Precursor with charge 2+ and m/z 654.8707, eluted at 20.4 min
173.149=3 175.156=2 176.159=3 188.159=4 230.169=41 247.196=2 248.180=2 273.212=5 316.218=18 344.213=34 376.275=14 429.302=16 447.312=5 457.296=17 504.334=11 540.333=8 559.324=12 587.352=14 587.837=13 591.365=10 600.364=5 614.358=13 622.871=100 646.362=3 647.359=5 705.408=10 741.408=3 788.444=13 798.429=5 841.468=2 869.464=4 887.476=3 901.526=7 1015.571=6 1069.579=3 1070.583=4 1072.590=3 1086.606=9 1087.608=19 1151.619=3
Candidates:
1. [TMT6plex]-NLM[Oxidation]NSGAK[TMT6plex] [almost certain]
Chemical formula: C49[13C]8H99N13[15N]2O17S
Mass error: -0.4 ppm
Matched intensity: 70%
Bonds covered: 7 of 7
Residues whose order the peaks leave open: none
Peaks accounted for: 230.17 cleaved tag, 316.22 a1, 344.21 b1, 376.28 y1, 429.30 a2, 447.31 y2, 457.30 b2, 504.33 y3, 540.33 b3-CH4SO, 591.37 y4, 622.87 prec-CH4SO++, 646.36 prec-NH3++, 705.41 y5, 741.41 b5-CH4SO, 788.44 y6-CH4SO, 798.43 b6-CH4SO, 869.46 b7-CH4SO, 901.53 y7-CH4SO

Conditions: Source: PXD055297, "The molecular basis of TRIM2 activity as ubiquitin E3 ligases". Species in the dataset: Homo sapiens and Mus musculus. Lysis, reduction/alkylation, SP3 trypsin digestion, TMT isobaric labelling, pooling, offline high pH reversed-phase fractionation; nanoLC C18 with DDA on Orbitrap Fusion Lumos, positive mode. Experimental condition: method: TMT isobaric labelling, high pH reversed-phase fractionation, nanoLC-MS/MS DDA; fraction: fraction 3. Proteolysis was carried out with trypsin. Peptides were fragmented with HCD.